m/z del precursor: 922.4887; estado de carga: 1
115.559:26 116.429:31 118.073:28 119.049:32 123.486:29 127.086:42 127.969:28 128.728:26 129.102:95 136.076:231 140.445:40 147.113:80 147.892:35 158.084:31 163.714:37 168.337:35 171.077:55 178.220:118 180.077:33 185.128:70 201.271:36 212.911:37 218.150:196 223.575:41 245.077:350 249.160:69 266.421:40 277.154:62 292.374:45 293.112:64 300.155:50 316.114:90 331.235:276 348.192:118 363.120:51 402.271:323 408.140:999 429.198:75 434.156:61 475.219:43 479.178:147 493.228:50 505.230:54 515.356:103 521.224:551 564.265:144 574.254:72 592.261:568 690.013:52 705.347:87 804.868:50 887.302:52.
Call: DEYIAIAK, 99%
Modified residues: none
Molecular formula: C42H67N9O14
Precursor error: +0.7 ppm
Backbone bonds with an ion: 6 of 7
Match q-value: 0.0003
Peaks accounted for:
- y1-H2O, 129.102
- immonium Y, 136.076
- y1, 147.113
- internal IA, 185.128
- y2, 218.150
- b2, 245.077
- internal YI-CO, 249.160
- internal YI, 277.154
- internal EY, 293.112
- y3, 331.235
- internal YIA, 348.192
- y4, 402.271
- b3, 408.140
- a4, 493.228
- y5, 515.356
- b4, 521.224
- a5, 564.265
- b5-H2O, 574.254
- b5, 592.261
- b6, 705.347

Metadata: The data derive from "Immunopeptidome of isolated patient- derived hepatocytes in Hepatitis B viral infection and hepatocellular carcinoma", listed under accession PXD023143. The sample originates from Homo sapiens. The sample: extract: HLA-I bound peptides (immunoprecipitation). The peptides were measured without protease digestion. MS2 spectra: HCD, acquired on Orbitrap Fusion Lumos.